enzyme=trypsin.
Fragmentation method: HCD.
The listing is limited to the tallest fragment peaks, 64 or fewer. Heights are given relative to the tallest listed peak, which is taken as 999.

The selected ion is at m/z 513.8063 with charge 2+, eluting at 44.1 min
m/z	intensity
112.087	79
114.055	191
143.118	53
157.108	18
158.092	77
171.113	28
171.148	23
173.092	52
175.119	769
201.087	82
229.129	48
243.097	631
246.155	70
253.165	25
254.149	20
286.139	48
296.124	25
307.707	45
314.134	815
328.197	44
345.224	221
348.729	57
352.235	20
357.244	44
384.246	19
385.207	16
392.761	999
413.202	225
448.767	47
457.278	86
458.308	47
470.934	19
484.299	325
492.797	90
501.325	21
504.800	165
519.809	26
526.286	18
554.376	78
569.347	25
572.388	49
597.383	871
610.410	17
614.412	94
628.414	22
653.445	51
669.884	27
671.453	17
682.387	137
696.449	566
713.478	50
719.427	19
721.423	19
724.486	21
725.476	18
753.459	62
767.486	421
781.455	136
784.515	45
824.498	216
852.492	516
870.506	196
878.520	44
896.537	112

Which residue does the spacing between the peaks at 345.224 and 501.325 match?
A difference of 156.101 is observed; it matches arginine (R), residue mass 156.101.

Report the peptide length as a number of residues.
The peptide is 9 residues long.

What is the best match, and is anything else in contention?
(ac)-AEAVLRVAR (99%)

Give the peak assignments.
y7++ (392.76); y5-NH3 (597.38); b3 (314.13); y1 (175.12); b2 (243.10); y6-NH3 (696.45); b8 (852.49); y7-NH3 (767.49); y4-NH3 (484.30); b4 (413.20); y3 (345.22); a8 (824.50); b1 (114.06); p-H2O++ (504.80); b6 (682.39); b7 (781.46); y8-NH3 (896.54); y5 (614.41); y8++ (457.28); int(EA) (201.09); imm R-NH3 (112.09); y1-NH3 (158.09); y2 (246.16); a7 (753.46); y6-NH3++ (348.73); int(AV-CO) (143.12); int(EA-CO) (173.09); y6 (713.48); y2-NH3 (229.13); a3 (286.14); y8-NH3++ (448.77); y5++ (307.71); y7 (784.52); y6++ (357.24); y3-NH3 (328.20); int(AV) (171.11); b3-H2O (296.12); y4 (501.33); y7-NH3++ (384.25); b5 (526.29); y1-H2O (157.11); a4 (385.21)

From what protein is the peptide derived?
Persulfide dioxygenase ETHE1, mitochondrial (ETHE1, O95571), residues 2 to 10.

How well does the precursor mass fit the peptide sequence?
Compared with the calculated m/z (513.8064), the error amounts to -0.1 ppm.